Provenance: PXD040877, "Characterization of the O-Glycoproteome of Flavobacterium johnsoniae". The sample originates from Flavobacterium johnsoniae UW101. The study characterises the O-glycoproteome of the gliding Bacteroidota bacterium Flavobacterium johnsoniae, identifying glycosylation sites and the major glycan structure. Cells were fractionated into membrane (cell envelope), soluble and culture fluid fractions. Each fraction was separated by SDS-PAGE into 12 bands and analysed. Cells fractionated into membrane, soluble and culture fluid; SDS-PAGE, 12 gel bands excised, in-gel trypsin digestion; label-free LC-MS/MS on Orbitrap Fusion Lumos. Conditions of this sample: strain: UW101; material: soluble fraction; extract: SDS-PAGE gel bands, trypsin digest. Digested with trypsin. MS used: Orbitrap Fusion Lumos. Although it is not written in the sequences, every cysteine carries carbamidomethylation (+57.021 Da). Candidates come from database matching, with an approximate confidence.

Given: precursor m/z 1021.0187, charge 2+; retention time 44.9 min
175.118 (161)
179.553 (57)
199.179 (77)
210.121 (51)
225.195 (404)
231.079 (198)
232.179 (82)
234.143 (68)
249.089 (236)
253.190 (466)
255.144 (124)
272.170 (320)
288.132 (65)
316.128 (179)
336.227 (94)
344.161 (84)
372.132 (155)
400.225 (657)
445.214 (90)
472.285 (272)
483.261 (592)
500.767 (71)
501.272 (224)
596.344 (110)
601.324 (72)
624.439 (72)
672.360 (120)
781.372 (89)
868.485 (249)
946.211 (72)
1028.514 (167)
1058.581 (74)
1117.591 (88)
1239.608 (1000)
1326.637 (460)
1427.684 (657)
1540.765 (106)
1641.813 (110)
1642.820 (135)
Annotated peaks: 175.118 -> y1; 272.170 -> y2; 472.285 -> y4; 601.324 -> y5; 672.360 -> y6; 868.485 -> y8; 1028.514 -> y9; 1239.608 -> y11; 1326.637 -> y12; 1427.684 -> y13; 1540.765 -> y14; 1641.813 -> y15; 253.190 -> b2; 400.225 -> b3; 501.272 -> b4; 255.144 -> y2-NH3; 336.227 -> b3-CH4SO; 483.261 -> b4-H2O; 596.344 -> b5-H2O; 225.195 -> a2; 231.079 -> int(M(+15.99)T-H2O); 249.089 -> int(M(+15.99)T); 372.132 -> int(PNC); 1642.820 -> y15+i
Putative peptide: (+26.02)-ILM(+15.99)TLTSPNCPVAESLPR
Assignment confidence: 0.90
Monoisotopic mass: 2040.0384 Da; Explained intensity: 85%; From protein: MIP18 family-like domain-containing protein (Fjoh_1175, A5FKR6); Residues: 49-66; Observed mass: 2040.023 Da; Order taken from the database: I1-L2, P8-N9, P11-V12, S15-L16